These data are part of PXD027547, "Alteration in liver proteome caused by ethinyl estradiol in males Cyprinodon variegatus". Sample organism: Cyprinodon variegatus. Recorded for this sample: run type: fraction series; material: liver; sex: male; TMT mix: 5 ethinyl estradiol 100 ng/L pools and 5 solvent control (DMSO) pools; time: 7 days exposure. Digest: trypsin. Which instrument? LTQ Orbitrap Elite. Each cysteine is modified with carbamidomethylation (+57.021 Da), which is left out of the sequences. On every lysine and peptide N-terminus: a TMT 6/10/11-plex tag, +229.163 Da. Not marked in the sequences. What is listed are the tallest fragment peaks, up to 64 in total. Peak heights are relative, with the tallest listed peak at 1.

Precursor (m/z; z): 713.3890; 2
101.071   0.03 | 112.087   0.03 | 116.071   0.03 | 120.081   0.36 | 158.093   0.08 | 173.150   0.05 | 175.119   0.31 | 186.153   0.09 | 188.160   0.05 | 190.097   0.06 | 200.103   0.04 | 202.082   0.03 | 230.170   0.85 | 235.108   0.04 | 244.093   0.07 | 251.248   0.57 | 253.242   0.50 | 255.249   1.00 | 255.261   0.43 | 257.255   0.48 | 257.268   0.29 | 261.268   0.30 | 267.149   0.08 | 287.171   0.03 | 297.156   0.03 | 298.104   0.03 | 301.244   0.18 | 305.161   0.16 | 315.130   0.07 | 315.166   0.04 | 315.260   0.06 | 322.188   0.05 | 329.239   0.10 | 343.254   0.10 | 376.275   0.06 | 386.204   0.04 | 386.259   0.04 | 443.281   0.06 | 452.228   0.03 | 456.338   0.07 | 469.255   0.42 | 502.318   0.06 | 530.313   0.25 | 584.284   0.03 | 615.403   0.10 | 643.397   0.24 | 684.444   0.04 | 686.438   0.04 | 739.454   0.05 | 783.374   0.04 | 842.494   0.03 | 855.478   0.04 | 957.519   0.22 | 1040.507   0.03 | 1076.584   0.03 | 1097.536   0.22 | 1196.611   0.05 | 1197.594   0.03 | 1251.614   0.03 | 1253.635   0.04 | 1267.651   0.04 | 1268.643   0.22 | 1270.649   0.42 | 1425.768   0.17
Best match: VGGSLAQDFFR
Match confidence: very high
Precursor mass error: +1.4 ppm; Intensity explained: 43%; Backbone bonds with an ion: 9 of 10; Protein's organism: Cyprinodon variegatus; Observed mass: 1424.763 Da
What each peak is:
175.119	y1
322.188	y2
469.255	y3
584.284	y4
783.374	y6
1040.507	y9
1097.536	y10
329.239	b1
386.259	b2
443.281	b3
530.313	b4
643.397	b5
842.494	b7
957.519	b8
158.093	y1-NH3
305.161	y2-NH3
452.228	y3-NH3
301.244	a1
502.318	a4
615.403	a5
1425.768	precursor
202.082	int. GGS
315.130	int. AQD
315.166	int. GGSL
101.071	Imm-Q
112.087	Imm-R-NH3
120.081	Imm-F
230.170	cleaved tag